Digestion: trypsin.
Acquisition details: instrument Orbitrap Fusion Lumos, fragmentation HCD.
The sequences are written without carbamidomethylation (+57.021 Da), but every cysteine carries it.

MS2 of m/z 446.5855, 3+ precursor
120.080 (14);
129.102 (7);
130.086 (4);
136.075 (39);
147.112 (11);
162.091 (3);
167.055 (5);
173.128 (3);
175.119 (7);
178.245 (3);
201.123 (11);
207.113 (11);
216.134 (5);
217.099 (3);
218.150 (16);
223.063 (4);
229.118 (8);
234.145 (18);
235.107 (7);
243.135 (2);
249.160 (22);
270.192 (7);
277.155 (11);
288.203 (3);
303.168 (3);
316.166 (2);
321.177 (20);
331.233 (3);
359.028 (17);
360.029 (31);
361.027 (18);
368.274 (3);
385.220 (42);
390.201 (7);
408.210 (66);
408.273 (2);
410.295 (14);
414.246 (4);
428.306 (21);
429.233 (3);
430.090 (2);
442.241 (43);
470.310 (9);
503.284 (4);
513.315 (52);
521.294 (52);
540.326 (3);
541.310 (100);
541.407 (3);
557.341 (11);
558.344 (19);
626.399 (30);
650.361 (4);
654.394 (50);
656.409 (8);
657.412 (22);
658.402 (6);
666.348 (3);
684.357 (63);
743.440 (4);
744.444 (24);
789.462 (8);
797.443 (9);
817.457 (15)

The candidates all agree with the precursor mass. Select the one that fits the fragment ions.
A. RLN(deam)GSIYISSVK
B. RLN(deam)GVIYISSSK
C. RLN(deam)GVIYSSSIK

RLN(deam)GVIYISSSK, listed as B. Count of matched b and y ions: 4 for A, 13 for B and 10 for C.

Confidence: almost certain, 99%
Interpreted peaks:
541.31	b5
408.21	y4
684.36	y6
513.32	a5
521.29	y5
654.39	b6
442.24	b4
385.22	b3
136.08	immonium Y
626.40	a6
249.16	internal-IY-CO
321.18	y3
234.15	y2
817.46	b7
277.16	internal-IY
147.11	y1
201.12	internal-IS
797.44	y7
789.46	a7
229.12	internal-LN(deam)
129.10	y1-H2O
270.19	b2
390.20	y4-H2O
216.13	y2-H2O
414.25	a4
503.28	y5-H2O
130.09	y1-NH3
666.35	y6-H2O
173.13	internal-IS-CO
303.17	y3-H2O